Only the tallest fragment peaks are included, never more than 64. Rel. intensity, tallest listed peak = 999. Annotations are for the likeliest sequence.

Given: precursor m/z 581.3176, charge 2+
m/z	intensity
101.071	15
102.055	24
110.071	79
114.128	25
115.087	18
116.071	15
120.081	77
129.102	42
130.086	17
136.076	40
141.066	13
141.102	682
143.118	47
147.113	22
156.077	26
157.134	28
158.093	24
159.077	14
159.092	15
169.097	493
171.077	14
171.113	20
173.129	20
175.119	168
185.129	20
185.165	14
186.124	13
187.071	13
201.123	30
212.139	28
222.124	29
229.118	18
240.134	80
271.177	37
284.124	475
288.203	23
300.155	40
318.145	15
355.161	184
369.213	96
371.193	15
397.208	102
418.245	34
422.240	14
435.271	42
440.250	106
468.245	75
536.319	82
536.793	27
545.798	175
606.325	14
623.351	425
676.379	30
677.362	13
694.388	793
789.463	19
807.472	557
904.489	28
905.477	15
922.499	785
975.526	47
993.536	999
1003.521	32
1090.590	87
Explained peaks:
- 175.12: y1
- 288.20: y2
- 435.27: y3
- 536.32: y4
- 623.35: y5
- 694.39: y6
- 807.47: y7
- 922.50: y8
- 993.54: y9
- 1090.59: y10
- 545.80: y10++
- 169.10: b2
- 240.13: b3
- 355.16: b4
- 468.25: b5
- 158.09: y1-NH3
- 271.18: y2-NH3
- 418.25: y3-NH3
- 606.33: y5-NH3
- 676.38: y6-H2O
- 677.36: y6-NH3
- 789.46: y7-H2O
- 904.49: y8-H2O
- 905.48: y8-NH3
- 975.53: y9-H2O
- 536.79: y10-H2O++
- 222.12: b3-H2O
- 141.10: a2
- 212.14: a3
- 440.25: a5
- 141.07: internal AS-H2O
- 157.13: internal LA-CO
- 159.08: internal AS
- 185.13: internal LA
- 187.07: internal AD
- 201.12: internal DL-CO
- 229.12: internal DL
- 284.12: internal PAD
- 300.16: internal ADL
- 371.19: internal ADLA
- 397.21: internal PADL
- 120.08: immonium F
Leading candidate: APADLASTFLR
Conf.: almost certain
Modifications: none; Elemental formula: C52H84N14O16; Precursor error: +1.4 ppm; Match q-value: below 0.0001; Measured neutral mass: 1160.621 Da; Order not shown by the fragments: none

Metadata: Digestion was done with trypsin. MS/MS fragmentation: HCD.